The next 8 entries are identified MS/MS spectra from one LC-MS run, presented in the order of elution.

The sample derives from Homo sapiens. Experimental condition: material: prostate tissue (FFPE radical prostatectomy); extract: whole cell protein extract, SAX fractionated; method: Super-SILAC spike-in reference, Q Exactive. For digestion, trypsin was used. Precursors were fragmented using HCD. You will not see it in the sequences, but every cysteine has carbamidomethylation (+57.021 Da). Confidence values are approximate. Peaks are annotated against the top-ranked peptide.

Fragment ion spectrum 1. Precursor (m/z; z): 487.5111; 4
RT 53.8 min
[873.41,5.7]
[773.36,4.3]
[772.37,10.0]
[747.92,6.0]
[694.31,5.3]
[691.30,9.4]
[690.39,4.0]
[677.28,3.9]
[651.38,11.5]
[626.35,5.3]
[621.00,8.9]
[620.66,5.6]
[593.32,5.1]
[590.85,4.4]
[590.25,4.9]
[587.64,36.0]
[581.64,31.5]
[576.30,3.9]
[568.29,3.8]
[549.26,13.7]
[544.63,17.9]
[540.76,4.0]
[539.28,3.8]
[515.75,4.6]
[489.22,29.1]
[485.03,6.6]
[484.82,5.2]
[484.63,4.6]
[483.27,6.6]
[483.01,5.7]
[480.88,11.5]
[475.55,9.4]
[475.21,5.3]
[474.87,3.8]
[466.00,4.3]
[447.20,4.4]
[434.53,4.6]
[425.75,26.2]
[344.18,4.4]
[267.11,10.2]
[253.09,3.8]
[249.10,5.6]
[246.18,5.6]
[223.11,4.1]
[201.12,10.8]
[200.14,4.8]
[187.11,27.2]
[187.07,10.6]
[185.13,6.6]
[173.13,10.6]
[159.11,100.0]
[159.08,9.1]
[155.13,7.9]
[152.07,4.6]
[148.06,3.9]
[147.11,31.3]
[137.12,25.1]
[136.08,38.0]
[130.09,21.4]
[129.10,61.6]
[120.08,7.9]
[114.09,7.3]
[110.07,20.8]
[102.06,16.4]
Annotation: {"y1 +K": 147.11, "y2 +V": 246.18, "y7++": 425.75, "y8++ +D": 483.27, "y11++ +ASK": 626.35, "y13++ +DK": 747.92, "y14+++ +H": 544.63, "y15+++ +E": 587.64, "b2 +SV": 187.11, "b10++": 549.26, "y1-H2O": 129.10, "y1-NH3": 130.09, "a2": 159.11, "p-H2O++++": 483.01, "int(AS)": 159.08, "int(DA)": 187.07, "int(KA)": 200.14, "int(EH-H2O)": 249.10, "int(HD)": 253.09, "int(EH)": 267.11, "immonium E": 102.06, "immonium H": 110.07, "immonium Y": 136.08}
Suggested sequence: SVEHDKASKDAKYELVK
ID confidence: 99%
Error: +2.3 ppm
Bond coverage: 8 of 16
Protein match: 26S proteasome non-ATPase regulatory subunit 5 (PSMD5, Q16401)

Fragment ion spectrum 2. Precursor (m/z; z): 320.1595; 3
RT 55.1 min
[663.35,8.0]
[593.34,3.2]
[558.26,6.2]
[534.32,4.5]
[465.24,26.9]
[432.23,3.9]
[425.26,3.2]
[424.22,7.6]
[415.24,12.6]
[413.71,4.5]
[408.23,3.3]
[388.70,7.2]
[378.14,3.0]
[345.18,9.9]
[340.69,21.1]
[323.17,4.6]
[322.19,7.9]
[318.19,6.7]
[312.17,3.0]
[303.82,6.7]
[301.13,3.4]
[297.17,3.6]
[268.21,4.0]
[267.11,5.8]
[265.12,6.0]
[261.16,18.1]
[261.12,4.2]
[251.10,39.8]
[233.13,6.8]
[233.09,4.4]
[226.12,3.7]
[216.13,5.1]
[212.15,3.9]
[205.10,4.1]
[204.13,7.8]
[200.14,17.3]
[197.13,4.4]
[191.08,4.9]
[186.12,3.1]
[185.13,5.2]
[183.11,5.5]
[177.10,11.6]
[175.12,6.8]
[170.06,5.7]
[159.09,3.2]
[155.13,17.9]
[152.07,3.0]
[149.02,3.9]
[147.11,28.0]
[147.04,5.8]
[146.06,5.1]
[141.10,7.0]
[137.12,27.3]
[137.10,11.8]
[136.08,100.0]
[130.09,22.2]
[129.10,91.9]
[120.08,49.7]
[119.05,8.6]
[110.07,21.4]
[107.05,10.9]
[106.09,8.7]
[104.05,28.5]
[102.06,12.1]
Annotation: {"y1 +K": 147.11, "y2 +G": 204.13, "y3 +G": 261.16, "y4 +F": 408.23, "y5 +G": 465.24, "y5++": 233.13, "y6 +K": 593.34, "y6++": 297.17, "y7++ +S": 340.69, "y1-H2O": 129.10, "y1-NH3": 130.09, "y2-H2O": 186.12, "y8-NH3++": 413.71, "a2": 251.10, "int(GF-CO)": 177.10, "int(GF)": 205.10, "int(SK)": 216.13, "immonium F": 120.08, "immonium Y": 136.08}
Suggested sequence: DYSKGFGGK
ID confidence: 99%
Error: +1.1 ppm
Bond coverage: 7 of 8
Protein match: Src substrate cortactin (CTTN, Q14247)

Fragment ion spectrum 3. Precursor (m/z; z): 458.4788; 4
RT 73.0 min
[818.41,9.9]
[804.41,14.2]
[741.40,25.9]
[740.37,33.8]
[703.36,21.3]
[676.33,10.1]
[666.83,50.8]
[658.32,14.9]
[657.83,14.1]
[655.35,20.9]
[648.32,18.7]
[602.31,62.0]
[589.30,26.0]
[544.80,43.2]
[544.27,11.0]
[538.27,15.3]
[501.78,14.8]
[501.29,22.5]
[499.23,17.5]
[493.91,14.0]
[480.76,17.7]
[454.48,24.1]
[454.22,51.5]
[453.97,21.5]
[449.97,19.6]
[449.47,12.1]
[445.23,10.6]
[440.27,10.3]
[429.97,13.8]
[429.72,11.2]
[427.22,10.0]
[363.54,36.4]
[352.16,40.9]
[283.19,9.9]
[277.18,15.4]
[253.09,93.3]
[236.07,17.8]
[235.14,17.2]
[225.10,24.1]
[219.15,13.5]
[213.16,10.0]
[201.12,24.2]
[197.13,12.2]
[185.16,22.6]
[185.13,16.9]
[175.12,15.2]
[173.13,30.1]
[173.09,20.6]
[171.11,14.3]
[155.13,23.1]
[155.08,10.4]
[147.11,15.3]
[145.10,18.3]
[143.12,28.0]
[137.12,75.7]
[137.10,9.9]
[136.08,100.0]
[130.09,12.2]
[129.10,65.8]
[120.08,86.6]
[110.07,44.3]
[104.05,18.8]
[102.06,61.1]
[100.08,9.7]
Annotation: {"y1 +K": 147.11, "y3 +HR": 440.27, "y4++ +L": 277.18, "y7++ +YRE": 501.29, "y8++ +S": 544.80, "y8+++": 363.54, "y9++ +D": 602.31, "y10++ +E": 666.83, "y11++ +F": 740.37, "y11+++": 493.91, "y13++++ +HV": 429.72, "b2 +DH": 253.09, "b3 +V": 352.16, "b4 +F": 499.23, "y1-H2O": 129.10, "y1-NH3": 130.09, "y10-H2O++": 657.83, "y10-NH3++": 658.32, "a2": 225.10, "p-H2O++++": 453.97, "p-NH3++++": 454.22, "immonium E": 102.06, "immonium H": 110.07, "immonium F": 120.08, "immonium Y": 136.08, "y13++++ M+1": 429.97, "p-NH3++++ M+1": 454.48}
Suggested sequence: DHVFEDSYRELHRK
ID confidence: 99%
Error: +2.8 ppm
Bond coverage: 10 of 13
Protein match: E3 ubiquitin-protein ligase HUWE1 (HUWE1, Q7Z6Z7)

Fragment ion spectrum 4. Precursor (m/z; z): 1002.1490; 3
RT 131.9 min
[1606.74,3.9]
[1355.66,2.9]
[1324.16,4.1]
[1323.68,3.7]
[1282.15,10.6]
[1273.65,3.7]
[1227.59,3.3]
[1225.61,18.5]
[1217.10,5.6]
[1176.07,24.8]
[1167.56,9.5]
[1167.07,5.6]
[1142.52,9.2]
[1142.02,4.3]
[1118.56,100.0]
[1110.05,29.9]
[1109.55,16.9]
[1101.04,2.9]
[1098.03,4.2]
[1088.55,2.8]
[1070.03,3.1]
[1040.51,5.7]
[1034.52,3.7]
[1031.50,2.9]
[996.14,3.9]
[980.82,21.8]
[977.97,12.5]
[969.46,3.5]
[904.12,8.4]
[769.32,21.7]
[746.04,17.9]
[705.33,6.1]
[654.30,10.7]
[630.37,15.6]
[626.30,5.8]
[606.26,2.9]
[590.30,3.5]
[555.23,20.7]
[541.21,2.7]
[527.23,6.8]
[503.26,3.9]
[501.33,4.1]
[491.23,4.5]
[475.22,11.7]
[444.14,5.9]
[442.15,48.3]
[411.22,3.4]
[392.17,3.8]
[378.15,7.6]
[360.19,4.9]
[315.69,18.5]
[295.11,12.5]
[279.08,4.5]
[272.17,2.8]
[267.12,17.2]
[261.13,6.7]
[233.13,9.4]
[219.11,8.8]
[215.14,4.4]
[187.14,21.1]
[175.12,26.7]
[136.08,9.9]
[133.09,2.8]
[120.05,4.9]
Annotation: {"y1 +R": 175.12, "y4 +GLR": 501.33, "y5 +E": 630.37, "y5++": 315.69, "y8++ +PYD": 503.26, "y18++": 977.97, "y19++ +I": 1034.52, "y20++ +A": 1070.03, "y21++ +P": 1118.56, "y22++ +D": 1176.07, "y23++ +V": 1225.61, "y24++ +I": 1282.15, "y25++ +M[Oxidation]": 1355.66, "y25+++": 904.12, "b2 +YM": 295.11, "b3 +M[Oxidation]": 442.15, "b4 +I": 555.23, "b5 +V": 654.30, "b6 +D": 769.32, "y18-NH3++": 969.46, "y21-H2O++": 1109.55, "y21-NH3++": 1110.05, "y22-H2O++": 1167.07, "y22-NH3++": 1167.56, "y23-NH3++": 1217.10, "b3-CH4SO": 378.15, "b4-CH4SO": 491.23, "b5-CH4SO": 590.30, "b6-CH4SO": 705.33, "a2": 267.12, "a4": 527.23, "a5": 626.30, "p-CH4SO+++": 980.82, "p-H2O+++": 996.14, "int(M[Oxidation]I-CO)": 233.13, "int(M[Oxidation]I)": 261.13, "int(MM[Oxidation])": 279.08, "int(M[Oxidation]IV)": 360.19, "int(MM[Oxidation]I)": 392.17, "int(M[Oxidation]IVD)": 475.22, "immonium Y": 136.08}
Suggested sequence: YMM[Oxidation]IVDPAISSSGPAGSYRPYDEGLRR
ID confidence: 90%
Error: +1.1 ppm
Bond coverage: 12 of 26
Protein match: Lysosomal alpha-glucosidase (GAA, P10253)

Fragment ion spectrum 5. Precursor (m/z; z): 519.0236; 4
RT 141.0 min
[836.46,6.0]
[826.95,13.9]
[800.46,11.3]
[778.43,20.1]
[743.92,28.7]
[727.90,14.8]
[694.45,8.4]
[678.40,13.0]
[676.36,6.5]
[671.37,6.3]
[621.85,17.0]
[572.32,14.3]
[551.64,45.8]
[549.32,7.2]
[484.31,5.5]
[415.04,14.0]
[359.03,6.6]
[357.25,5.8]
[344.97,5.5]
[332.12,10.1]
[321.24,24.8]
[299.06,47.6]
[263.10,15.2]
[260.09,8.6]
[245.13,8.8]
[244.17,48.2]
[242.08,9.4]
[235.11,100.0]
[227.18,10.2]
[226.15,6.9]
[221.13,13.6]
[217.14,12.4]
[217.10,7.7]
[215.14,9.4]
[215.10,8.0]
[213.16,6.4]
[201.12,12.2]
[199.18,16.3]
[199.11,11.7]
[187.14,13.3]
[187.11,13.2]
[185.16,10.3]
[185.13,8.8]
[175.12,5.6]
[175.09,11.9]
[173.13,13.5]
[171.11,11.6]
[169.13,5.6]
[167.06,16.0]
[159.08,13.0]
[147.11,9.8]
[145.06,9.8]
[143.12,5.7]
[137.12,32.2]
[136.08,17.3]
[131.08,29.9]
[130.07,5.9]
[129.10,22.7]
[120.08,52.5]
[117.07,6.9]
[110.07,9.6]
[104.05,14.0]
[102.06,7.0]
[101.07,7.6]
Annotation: {"y1 +K": 147.11, "y2 +P": 244.17, "y3 +L": 357.25, "y9++": 549.32, "y11++ +ED": 671.37, "y12++ +L": 727.90, "y13++ +T": 778.43, "y14++ +P": 826.95, "y14+++": 551.64, "b2 +DF": 263.10, "y1-H2O": 129.10, "y2-H2O": 226.15, "b3-H2O": 332.12, "a2": 235.11, "immonium E": 102.06, "immonium H": 110.07, "immonium F": 120.08}
Suggested sequence: DFSAPTLEDHFNKTILPK
ID confidence: 99%
Error: +3.6 ppm
Bond coverage: 9 of 17
Protein match: Microfibrillar-associated protein 1 (MFAP1, P55081)

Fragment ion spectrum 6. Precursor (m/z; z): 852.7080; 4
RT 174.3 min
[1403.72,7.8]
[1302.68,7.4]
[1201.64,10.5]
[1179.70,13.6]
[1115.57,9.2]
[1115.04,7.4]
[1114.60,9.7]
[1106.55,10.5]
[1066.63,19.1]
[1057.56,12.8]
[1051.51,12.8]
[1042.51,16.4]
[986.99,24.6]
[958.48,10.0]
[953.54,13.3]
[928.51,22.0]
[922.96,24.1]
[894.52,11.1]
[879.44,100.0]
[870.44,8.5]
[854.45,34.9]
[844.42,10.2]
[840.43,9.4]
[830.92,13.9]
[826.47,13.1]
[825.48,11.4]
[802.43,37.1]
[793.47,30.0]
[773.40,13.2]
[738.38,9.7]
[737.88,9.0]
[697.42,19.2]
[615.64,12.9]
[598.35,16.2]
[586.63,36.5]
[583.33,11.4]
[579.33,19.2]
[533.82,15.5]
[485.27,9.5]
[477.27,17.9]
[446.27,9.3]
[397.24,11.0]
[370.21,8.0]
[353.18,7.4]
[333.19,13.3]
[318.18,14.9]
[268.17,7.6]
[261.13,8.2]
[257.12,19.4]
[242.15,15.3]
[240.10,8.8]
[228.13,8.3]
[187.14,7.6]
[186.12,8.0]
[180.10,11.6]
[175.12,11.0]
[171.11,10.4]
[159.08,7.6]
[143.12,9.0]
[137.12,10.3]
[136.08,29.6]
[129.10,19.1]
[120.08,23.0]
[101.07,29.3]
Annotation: {"y1 +R": 175.12, "y3 +SA": 333.19, "y4 +L": 446.27, "y5 +H": 583.33, "y7 +PL": 793.47, "y7++": 397.24, "y8 +T": 894.52, "y10 +GY": 1114.60, "y11 +S": 1201.64, "y12 +T": 1302.68, "y13 +T": 1403.72, "y14++ +A": 737.88, "y15++ +A": 773.40, "y16++ +N[Deamidated]": 830.92, "y17++ +P": 879.44, "y17+++": 586.63, "y18++ +S": 922.96, "y18+++": 615.64, "y19++ +A": 958.48, "y20++ +G": 986.99, "y22++ +QQ": 1115.04, "b2 +LG": 171.11, "b5 +KAD": 485.27, "b6 +I": 598.35, "b7 +V": 697.42, "b8 +Q": 825.48, "b9 +Q": 953.54, "b9++": 477.27, "b10 +L": 1066.63, "b10++": 533.82, "b11 +L": 1179.70, "y17-H2O++": 870.44, "y21-NH3++": 1042.51, "y22-NH3++": 1106.55, "a2": 143.12, "int(AS)": 159.08, "int(GK)": 186.12, "int(VQ)": 228.13, "int(QL)": 242.15, "int(QQ)": 257.12, "int(QQL)": 370.21, "immonium Q": 101.07, "immonium Y": 136.08}
Suggested sequence: LGKADIVQQLLQQGASPN[Deamidated]AATTSGYTPLHLSAR
ID confidence: 99%
Error: +5.4 ppm
Bond coverage: 25 of 32
Protein match: Ankyrin-3 (ANK3, Q12955)

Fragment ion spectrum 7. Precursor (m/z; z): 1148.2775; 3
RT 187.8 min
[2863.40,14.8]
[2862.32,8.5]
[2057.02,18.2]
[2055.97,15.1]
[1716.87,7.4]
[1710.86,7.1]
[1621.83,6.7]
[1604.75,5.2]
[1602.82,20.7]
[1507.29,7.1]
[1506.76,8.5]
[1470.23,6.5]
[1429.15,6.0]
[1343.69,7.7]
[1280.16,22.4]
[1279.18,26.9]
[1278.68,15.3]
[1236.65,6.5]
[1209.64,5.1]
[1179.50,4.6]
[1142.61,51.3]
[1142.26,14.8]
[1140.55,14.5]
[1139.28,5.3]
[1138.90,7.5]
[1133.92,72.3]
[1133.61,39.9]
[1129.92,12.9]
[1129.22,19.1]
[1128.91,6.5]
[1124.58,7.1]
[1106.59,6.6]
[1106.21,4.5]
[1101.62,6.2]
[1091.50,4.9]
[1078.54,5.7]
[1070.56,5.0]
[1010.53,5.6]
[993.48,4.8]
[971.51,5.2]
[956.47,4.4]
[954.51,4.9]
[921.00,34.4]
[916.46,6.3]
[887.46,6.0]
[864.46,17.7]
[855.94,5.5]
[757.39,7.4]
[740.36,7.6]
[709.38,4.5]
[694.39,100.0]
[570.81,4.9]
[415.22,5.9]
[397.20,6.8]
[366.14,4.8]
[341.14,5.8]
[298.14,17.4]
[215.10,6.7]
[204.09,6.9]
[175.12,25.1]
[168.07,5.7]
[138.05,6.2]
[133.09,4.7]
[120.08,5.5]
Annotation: {"y1 +R": 175.12, "y6": 757.39, "y8 +IT": 971.51, "y11++ +FLR": 694.39, "y14++ +PQD": 864.46, "y15++ +L": 921.00, "y18++ +IGE": 1070.56, "y22++": 1278.68, "b2 +[Acetyl]-AT": 215.10, "b4 +TV": 415.22, "b8": 887.46, "b11++ +GPV": 570.81, "b15": 1602.82, "b22++": 1236.65, "b24++ +IT": 1343.69, "y6-NH3": 740.36, "y8-NH3": 954.51, "y14-NH3++": 855.94, "b3-H2O": 298.14, "b4-H2O": 397.20, "p-H2O+++": 1142.26, "p-NH3+++": 1142.61, "int(PQD)": 341.14, "immonium F": 120.08, "y22++ M+1": 1279.18}
Suggested sequence: [Acetyl]-ATTVSTQRGPVYIGELPQDFLRITPTQQQR
ID confidence: 90%
Error: +3.0 ppm
Bond coverage: 11 of 29
Protein match: Toll-interacting protein (TOLLIP, Q9H0E2)

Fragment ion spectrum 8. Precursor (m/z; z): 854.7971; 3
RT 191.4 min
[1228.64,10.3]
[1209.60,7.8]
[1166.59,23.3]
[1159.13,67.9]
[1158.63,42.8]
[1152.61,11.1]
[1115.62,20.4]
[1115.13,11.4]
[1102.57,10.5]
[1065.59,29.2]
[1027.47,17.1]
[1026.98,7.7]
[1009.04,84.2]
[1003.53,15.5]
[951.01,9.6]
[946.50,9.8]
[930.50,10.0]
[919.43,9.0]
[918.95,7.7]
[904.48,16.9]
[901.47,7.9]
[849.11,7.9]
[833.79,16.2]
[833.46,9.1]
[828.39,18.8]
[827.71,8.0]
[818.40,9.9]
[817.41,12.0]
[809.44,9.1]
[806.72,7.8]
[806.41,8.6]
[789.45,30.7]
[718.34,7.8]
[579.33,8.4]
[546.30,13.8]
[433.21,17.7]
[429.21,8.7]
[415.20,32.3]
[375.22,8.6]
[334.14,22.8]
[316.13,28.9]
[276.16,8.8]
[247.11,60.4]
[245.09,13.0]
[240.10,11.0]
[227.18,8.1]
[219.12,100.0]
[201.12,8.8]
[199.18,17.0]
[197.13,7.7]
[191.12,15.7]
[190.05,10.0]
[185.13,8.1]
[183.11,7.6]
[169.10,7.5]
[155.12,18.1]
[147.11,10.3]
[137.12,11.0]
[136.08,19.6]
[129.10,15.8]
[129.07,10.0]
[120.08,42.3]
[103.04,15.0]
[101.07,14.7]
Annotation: {"y1 +K": 147.11, "y2 +E": 276.16, "y3 +V": 375.22, "y7": 789.45, "y8 +D": 904.48, "y18++": 1009.04, "y19++ +L": 1065.59, "y20++ +V": 1115.13, "y21++ +S": 1158.63, "b2 +M[Oxidation]V": 247.11, "b3 +S": 334.14, "b4 +V": 433.21, "b5 +L": 546.30, "y1-H2O": 129.10, "b2-CH4SO": 183.11, "b3-H2O": 316.13, "b4-H2O": 415.20, "a2": 219.12, "p-CH4SO+++": 833.46, "p-NH3+++": 849.11, "immonium F": 120.08, "p-CH4SO+++ M+1": 833.79, "y21++ M+1": 1159.13}
Suggested sequence: M[Oxidation]VSVLPIFRSENAVVDGPFLVEK
ID confidence: 90%
Error: +5.1 ppm
Bond coverage: 9 of 22
Protein match: NHL repeat-containing protein 2 (NHLRC2, Q8NBF2)